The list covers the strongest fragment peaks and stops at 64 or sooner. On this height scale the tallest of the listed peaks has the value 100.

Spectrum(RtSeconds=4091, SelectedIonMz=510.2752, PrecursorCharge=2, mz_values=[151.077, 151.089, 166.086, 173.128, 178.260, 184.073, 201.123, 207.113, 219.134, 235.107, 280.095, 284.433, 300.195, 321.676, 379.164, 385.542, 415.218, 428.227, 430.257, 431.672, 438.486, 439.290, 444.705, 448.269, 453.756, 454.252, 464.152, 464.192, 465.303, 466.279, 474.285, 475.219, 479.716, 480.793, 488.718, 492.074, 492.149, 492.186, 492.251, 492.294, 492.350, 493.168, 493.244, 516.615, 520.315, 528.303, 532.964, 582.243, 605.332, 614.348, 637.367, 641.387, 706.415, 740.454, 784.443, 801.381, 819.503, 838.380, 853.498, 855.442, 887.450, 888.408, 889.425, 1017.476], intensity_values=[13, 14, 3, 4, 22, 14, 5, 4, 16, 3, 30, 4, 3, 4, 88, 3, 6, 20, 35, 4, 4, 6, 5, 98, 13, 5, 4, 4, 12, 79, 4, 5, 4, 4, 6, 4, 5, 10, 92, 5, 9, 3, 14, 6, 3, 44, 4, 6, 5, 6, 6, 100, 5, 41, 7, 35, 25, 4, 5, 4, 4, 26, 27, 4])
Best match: TALEIIVNM[Oxidation], probability 0.99
Elemental formula: C44H78N10O15S; Calculated monoisotopic mass: 1018.5369 Da; Precursor error: -1.0 ppm; Protein match: HEAT repeat-containing protein 3 (HEATR3, Q7Z4Q2); Location: 365-373; Species: Homo sapiens; Order taken from the database: T1-E4, N8-M9
Fragment matches: 280.10 is y2; 379.16 is y3; 415.22 is b4; 475.22 is y4-NH3; 492.25 is y4; 528.30 is b5; 605.33 is y5; 641.39 is b6; 740.45 is b7

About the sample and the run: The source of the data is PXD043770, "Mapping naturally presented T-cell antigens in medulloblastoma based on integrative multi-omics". The sample comes from Homo sapiens. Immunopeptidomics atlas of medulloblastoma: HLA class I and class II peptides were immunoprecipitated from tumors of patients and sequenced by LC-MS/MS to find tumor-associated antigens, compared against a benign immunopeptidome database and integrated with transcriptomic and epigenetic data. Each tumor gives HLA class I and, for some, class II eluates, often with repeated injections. Sample conditions: material: brain tumor tissue; clinical group: medulloblastoma; extract: HLA class I immunoprecipitation (W6/32). Peptides analyzed as is, no protease digest. The spectra come from Orbitrap Fusion Lumos, and fragmentation was by CID.